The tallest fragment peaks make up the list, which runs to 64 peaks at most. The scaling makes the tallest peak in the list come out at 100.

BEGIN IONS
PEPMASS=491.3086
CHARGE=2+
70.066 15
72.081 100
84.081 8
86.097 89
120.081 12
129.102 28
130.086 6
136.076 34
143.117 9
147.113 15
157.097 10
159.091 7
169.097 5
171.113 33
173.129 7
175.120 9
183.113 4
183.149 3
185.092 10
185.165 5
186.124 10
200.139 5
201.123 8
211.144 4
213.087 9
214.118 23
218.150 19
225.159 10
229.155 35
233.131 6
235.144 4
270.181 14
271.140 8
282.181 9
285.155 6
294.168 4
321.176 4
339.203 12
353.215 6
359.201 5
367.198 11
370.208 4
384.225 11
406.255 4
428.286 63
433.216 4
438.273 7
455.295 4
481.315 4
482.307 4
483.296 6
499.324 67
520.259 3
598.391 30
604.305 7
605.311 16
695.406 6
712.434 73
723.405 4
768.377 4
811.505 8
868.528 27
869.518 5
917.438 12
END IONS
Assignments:
imm. P 70.066
imm. V 72.081
imm. K-NH3 84.081
imm. L/I 86.097
y1-H2O 129.102
y1-NH3 130.086
a2 143.117
y1 147.113
int. GV 157.097
int. AP 169.097
b2 171.113
int. PI-CO 183.149
int. VN-CO 186.124
y2-H2O 200.139
y2-NH3 201.123
int. PI 211.144
int. VN 214.118
y2 218.150
b3 270.181
int. GVN 271.140
int. API 282.181
int. NVA 285.155
int. APIA 353.215
b4-NH3 367.198
int. GVNV 370.208
b4 384.225
y8++ 406.255
y4 428.286
a5 455.295
prec-H2O++ 482.307
b5 483.296
y5 499.324
y6 598.391
y7-NH3 695.406
y7 712.434
y8 811.505
y9 868.528
Peptide: LGVNVAPIAK (0.99)
Modifications: none; Chemical formula: C45H80N12O12; Calculated monoisotopic mass: 980.6019 Da; Mass error: +0.8 ppm; Intensity explained: 76%; Cleavages seen: 8 of 9; Neutral mass: 980.603 Da; Order not shown by the fragments: P7-I8

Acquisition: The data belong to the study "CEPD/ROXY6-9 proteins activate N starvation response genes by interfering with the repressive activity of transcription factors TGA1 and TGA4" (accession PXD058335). Species: Arabidopsis thaliana. Sample conditions: strain: Col-0; material: root; treatment: biotin 150 µM, 1 h; extract: streptavidin pull-down of biotinylated proteins. Digestion of the proteins employed trypsin. Spectra from Q Exactive HF. Fragment m/z values are singly charged equivalents where a charge could be assigned, and as recorded otherwise.